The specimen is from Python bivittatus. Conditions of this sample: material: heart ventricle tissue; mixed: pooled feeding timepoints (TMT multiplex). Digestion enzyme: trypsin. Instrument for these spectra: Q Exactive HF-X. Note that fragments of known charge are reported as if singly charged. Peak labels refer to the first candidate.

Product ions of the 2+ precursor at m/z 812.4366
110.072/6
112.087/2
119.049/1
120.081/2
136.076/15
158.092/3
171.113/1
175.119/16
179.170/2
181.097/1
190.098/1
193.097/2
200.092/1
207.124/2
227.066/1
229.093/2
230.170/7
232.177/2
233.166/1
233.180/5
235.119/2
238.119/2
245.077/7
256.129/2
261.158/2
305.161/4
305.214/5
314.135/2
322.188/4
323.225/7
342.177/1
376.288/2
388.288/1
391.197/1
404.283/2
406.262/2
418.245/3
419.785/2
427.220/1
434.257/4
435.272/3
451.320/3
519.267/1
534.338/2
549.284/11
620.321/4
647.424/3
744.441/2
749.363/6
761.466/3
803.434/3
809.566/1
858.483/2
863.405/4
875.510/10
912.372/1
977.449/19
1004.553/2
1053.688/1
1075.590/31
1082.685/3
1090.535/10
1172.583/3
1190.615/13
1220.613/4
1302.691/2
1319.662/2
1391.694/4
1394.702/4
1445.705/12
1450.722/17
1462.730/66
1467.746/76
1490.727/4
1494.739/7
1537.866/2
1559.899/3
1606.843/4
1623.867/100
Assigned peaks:
  1623.867 p
  1075.590 y9
  977.449 b6
  175.119 y1
  1190.615 y10
  549.284 b2
  1090.535 b7
  875.510 y7
  749.363 b4
  305.214 tag ion
  863.405 b5
  434.257 b1
  305.161 y2-NH3
  620.321 b3
  322.188 y2
  435.272 y3
  418.245 y3-NH3
  158.092 y1-NH3
  1172.583 b8-NH3
  647.424 y5
  761.466 y6
  803.434 p-H2O²⁺
  406.262 a1
  534.338 y4
  744.441 y6-NH3
  1004.553 y8
  858.483 y7-NH3
  120.081 immonium F
  1302.691 b9
  112.087 immonium R-NH3
  342.177 int(NNL)
Candidate: [+304.2071]-EDAENNLVLFR
Reliability: 99%
Could also be: none close
PTMs: a TMTpro tag on the N-terminus
Theoretical neutral mass: 1622.8589 Da
Error: -0.1 ppm
Bond coverage: 10 of 10
From protein: Peripherin (PRPH, A0A9F2QWE8)
Location: 198-208
Organism: Python bivittatus
Residues the ladder does not order: none